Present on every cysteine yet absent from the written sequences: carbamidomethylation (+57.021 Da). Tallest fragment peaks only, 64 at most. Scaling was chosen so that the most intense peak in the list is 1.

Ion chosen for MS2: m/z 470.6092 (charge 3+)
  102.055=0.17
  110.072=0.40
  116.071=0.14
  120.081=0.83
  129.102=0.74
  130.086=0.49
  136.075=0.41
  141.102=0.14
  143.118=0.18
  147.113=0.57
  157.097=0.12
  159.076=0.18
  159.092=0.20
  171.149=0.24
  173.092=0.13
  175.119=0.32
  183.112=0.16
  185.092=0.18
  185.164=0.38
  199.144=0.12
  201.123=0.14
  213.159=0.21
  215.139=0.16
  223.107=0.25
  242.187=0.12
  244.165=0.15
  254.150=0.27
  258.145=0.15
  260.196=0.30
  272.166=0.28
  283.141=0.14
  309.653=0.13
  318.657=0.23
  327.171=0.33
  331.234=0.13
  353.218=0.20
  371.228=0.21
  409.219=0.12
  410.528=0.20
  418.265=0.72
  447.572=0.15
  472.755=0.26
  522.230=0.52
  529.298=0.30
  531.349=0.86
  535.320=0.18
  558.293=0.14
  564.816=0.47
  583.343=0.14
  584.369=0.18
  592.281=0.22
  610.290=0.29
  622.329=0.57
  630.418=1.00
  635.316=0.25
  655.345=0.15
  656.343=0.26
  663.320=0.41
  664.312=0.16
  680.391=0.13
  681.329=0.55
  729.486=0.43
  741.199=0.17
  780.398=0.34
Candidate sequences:
1. LSHANSAVVLSAIK: confident, 99%
Modifications: none; Formula: C62H108N18O19; Calculated monoisotopic mass: 1408.8038 Da; Intensity explained: 45%; Protein match: AP complex subunit beta (TGGT1_240870, S7URG1); Taxon: Toxoplasma gondii; Order taken from the database: L1-S2, H3-A4, N5-S6
Explained peaks:
147.113,y1
260.196,y2
331.234,y3
418.265,y4
531.349,y5
630.418,y6
729.486,y7
201.123,b2
409.219,b4
610.290,b6
681.329,b7
780.398,b8
129.102,y1-H2O
130.086,y1-NH3
242.187,y2-H2O
183.112,b2-H2O
592.281,b6-H2O
663.320,b7-H2O
258.145,internal-SAV
371.228,internal-VLSA
110.072,Imm-H

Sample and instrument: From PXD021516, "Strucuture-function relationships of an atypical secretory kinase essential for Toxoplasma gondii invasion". The biological source of the sample is Toxoplasma gondii GT1. Toxoplasma gondii tachyzoites with the rhoptry kinase RON13 knocked down were compared with parental parasites. RON4 was immunoprecipitated and analysed by mass spectrometry to study the RON complex. The study aims to show how RON13 affects phosphorylation and invasion. The protease here was trypsin. Spectra from Q Exactive Plus.